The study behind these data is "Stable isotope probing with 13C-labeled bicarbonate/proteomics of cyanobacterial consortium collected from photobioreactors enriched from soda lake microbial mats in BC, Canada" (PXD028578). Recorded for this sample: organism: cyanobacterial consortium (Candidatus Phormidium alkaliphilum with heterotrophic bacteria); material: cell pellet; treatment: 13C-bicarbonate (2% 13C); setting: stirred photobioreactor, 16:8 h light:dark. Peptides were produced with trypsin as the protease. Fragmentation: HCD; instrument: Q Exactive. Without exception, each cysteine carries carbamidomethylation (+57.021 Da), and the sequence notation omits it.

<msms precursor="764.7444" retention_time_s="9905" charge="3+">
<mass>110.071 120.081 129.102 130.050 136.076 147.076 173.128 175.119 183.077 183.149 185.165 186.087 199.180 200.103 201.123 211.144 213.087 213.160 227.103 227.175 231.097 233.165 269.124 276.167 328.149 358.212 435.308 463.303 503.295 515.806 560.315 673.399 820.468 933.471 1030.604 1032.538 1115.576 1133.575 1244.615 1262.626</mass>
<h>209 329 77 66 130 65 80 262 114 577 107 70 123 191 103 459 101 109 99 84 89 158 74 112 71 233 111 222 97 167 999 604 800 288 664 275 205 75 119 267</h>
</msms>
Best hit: VLLHPEEDVTEPLFIGQVTR
Estimated confidence: 0.99
Mass error: -2.1 ppm | Explained intensity: 90% | Bond coverage: 12 of 19 | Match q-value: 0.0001 | Precursor neutral mass: 2291.211 Da
Assigned peaks:
| m/z | ion |
|---|---|
| 175.119 | y(1)+ |
| 276.167 | y(2)+ |
| 503.295 | y(4)+ |
| 560.315 | y(5)+ |
| 673.399 | y(6)+ |
| 820.468 | y(7)+ |
| 1030.604 | y(9)+ |
| 515.806 | y(9)++ |
| 213.160 | b(2)+ |
| 463.303 | b(4)+ |
| 933.471 | b(8)+ |
| 1032.538 | b(9)+ |
| 1133.575 | b(10)+ |
| 1262.626 | b(11)+ |
| 358.212 | y(3)-NH3+ |
| 1115.576 | b(10)-H2O+ |
| 1244.615 | b(11)-H2O+ |
| 185.165 | a(2)+ |
| 435.308 | a(4)+ |
| 173.128 | int(VT-CO) |
| 183.149 | int(PL-CO) |
| 186.087 | int(GQ) |
| 199.180 | int(LL-CO) |
| 201.123 | int(VT) |
| 211.144 | int(PL) |
| 213.087 | int(TE-H2O) |
| 227.103 | int(PE) |
| 227.175 | int(LL) |
| 231.097 | int(TE) |
| 328.149 | int(TEP) |
| 110.071 | Imm-H |
| 120.081 | Imm-F |